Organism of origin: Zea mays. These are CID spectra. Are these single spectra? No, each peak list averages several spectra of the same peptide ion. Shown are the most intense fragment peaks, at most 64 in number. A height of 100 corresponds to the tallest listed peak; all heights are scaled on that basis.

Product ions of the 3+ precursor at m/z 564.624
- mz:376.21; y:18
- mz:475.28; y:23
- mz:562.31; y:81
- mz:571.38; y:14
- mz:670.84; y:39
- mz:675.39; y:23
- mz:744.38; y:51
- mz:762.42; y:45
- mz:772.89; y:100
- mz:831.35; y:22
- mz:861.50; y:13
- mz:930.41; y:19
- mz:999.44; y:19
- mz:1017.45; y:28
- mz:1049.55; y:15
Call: FGFGPHGMVSISVTGAK [0.99]
Mods: none; Molecular formula: C77H118N20O21S
Annotation: y(16)++ (772.89); y(6)+ (562.31); y(15)++ (744.38); y(8)+ (762.42); y(14)++ (670.84); b(10)+ (1017.45); y(7)+ (675.39); y(5)+ (475.28); b(8)+ (831.35); b(10)-H2O+ (999.44); b(9)+ (930.41); y(4)+ (376.21); y(11)+ (1049.55); y(9)+ (861.50)